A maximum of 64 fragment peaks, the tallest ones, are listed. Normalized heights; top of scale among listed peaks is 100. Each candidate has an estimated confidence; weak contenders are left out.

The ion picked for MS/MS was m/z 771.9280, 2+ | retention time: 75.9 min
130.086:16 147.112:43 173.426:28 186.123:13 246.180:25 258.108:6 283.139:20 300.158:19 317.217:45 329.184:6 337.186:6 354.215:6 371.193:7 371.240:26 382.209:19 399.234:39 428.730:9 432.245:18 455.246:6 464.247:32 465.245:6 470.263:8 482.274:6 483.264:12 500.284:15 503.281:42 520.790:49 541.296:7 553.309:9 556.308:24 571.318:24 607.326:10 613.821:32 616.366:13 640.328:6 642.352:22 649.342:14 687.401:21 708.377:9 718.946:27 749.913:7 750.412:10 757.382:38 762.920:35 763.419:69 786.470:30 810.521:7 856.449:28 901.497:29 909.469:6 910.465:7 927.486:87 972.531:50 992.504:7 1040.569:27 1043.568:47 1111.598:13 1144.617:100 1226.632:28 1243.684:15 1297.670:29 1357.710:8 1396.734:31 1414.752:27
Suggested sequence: KGNVTAADVAIADAVK
ID confidence: 99%
Alternative assignments: nothing close
Formula: C66H115N19O23
Monoisotopic mass: 1541.8413 Da
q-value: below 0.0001
Assigned peaks:
  147.112 y(1)
  246.180 y(2)
  317.217 y(3)
  432.245 y(4)
  503.281 y(5)
  616.366 y(6)
  687.401 y(7)
  786.470 y(8)
  901.497 y(9)
  972.531 y(10)
  1043.568 y(11)
  1144.617 y(12)
  1243.684 y(13)
  1414.752 y(15)
  186.123 b(2)
  399.234 b(4)
  500.284 b(5)
  571.318 b(6)
  642.352 b(7)
  757.382 b(8)
  856.449 b(9)
  428.730 b(9)^2
  927.486 b(10)
  464.247 b(10)^2
  1040.569 b(11)
  520.790 b(11)^2
  1111.598 b(12)
  556.308 b(12)^2
  1226.632 b(13)
  613.821 b(13)^2
  1297.670 b(14)
  649.342 b(14)^2
  1396.734 b(15)
  130.086 y(1)-NH3
  283.139 b(3)-NH3
  382.209 b(4)-NH3
  482.274 b(5)-H2O
  553.309 b(6)-H2O
  909.469 b(10)-H2O
  910.465 b(10)-NH3
  455.246 b(10)-H2O^2
  640.328 b(14)-H2O^2
  371.240 a(4)
  762.920 precursor-H2O^2
  763.419 precursor-NH3^2
  258.108 int. AAD
  371.193 int. AIAD

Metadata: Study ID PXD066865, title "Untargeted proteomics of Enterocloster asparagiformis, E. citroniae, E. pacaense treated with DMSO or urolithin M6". The protease used was trypsin. Analysis was carried out on Orbitrap Fusion.